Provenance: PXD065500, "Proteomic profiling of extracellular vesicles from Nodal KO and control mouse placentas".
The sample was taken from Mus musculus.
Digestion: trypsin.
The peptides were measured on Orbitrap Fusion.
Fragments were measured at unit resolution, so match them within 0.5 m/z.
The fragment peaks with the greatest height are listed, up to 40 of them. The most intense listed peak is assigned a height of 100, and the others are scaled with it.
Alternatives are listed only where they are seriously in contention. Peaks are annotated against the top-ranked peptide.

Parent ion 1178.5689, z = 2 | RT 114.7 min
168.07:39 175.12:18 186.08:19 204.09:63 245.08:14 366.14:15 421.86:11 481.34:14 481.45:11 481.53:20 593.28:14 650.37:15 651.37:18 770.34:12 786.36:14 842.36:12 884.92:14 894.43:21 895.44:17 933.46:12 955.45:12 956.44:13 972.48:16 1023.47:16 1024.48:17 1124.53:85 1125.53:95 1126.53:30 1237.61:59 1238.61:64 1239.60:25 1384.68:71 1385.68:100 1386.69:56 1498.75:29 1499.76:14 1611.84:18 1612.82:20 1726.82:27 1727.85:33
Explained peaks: {"y9": 1124.53, "y11": 1384.68, "y10": 1237.61, "y14 iso1": 1727.85, "y14": 1726.82, "y7": 894.43, "y13 iso1": 1612.82, "y1": 175.12, "y13": 1611.84, "y8": 1023.47, "b9": 972.48, "y5": 650.37, "b8-NH3": 842.36, "b9-NH3": 955.45}
Suggested sequence: SVNESLN[Deamidated]NLFITEEDYQALR, long shot, 30%; else SVNESLNN[Deamidated]LFITEEDYQALR, long shot, 5%
Positional isomers that this scan does not fully resolve.